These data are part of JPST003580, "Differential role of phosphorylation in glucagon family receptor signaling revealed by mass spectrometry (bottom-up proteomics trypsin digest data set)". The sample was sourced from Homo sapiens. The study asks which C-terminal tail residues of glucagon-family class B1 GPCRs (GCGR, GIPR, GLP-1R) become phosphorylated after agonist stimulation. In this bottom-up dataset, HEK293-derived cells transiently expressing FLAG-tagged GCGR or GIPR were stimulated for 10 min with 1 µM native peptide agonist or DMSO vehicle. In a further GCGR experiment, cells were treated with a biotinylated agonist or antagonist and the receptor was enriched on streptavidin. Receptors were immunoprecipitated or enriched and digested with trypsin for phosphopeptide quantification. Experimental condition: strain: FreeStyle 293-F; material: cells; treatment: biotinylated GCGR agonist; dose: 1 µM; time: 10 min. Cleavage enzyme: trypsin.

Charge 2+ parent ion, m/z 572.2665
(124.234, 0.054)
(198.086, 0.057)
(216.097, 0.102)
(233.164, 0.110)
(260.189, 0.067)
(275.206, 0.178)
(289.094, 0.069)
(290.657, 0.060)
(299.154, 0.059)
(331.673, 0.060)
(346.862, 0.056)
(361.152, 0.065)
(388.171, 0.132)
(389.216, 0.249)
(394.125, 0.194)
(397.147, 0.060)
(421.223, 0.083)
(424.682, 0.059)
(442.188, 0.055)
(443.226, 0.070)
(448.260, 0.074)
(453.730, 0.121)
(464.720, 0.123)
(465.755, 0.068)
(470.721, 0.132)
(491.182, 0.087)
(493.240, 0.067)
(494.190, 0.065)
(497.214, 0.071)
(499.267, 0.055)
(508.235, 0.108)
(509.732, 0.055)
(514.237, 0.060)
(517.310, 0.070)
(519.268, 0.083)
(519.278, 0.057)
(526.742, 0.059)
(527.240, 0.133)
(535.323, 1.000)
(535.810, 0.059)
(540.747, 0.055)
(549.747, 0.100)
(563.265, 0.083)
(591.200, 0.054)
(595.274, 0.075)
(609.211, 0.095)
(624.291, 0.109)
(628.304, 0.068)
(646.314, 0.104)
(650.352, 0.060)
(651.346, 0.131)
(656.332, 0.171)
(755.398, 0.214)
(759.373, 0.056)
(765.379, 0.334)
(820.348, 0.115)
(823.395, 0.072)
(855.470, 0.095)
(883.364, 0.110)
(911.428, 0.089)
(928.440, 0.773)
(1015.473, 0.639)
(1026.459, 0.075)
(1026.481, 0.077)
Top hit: (+57.02)-ASYDDPYKK
Assignment confidence: 0.85
Other contenders: none in contention
Bond coverage: 6 of 8 | Source protein: RNA-binding protein 14 (RBM14, Q96PK6) | Protein positions: 586-594 | Measured neutral mass: 1142.518 Da
Assigned peaks: 198.086 is b2-H2O | 216.097 is b2 | 275.206 is y2 | 361.152 is b3-H2O | 389.216 is PYK internal | 394.125 is YDD internal | 464.720 is y7++ | 494.190 is b4 | 508.235 is y8++ | 517.310 is y4-H2O | 535.323 is y4 | 563.265 is p-H2O++ | 591.200 is b5-H2O | 609.211 is b5 | 650.352 is y5 | 765.379 is y6 | 911.428 is y7-NH3 | 928.440 is y7 | 1015.473 is y8